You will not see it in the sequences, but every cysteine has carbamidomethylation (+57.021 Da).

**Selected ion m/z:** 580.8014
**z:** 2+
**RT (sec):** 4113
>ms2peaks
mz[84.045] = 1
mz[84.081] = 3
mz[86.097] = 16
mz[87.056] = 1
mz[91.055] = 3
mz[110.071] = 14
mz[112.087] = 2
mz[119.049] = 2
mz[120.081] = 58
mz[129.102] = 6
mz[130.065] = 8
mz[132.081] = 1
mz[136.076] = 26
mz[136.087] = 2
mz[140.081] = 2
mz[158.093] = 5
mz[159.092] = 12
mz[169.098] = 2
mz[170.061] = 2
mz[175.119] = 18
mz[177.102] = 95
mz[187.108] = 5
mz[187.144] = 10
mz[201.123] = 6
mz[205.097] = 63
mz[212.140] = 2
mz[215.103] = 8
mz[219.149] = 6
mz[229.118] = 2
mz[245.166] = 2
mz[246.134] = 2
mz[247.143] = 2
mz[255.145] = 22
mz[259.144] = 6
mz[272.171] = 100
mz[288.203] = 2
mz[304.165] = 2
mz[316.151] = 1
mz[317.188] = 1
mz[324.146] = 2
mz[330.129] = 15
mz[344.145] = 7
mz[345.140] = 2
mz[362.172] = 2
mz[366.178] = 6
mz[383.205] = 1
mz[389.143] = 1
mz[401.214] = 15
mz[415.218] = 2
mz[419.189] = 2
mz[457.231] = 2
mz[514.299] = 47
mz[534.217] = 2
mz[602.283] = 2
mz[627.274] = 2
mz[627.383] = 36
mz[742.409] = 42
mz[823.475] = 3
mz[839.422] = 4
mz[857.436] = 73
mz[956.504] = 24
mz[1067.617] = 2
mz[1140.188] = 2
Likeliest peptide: TLWLDLDER
P(correct): 75%
Labelled peaks: 175.119: y_1, 304.165: y_2, 419.189: y_3, 324.146: y_5(2+), 401.214: b_3, 514.299: b_4, 742.409: b_6, 857.436: b_7, 158.093: y_1-NH3, 383.205: b_3-H2O, 839.422: b_7-H2O, 187.144: a_2, 344.145: int. DLD, 84.045: imm E-H2O, 86.097: imm L/I, 112.087: imm R-NH3, 159.092: imm W

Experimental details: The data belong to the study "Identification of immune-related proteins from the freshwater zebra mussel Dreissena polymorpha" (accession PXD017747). Source organism: Dreissena polymorpha. The peptides come from proteins digested with trypsin. Instrument | Q Exactive HF.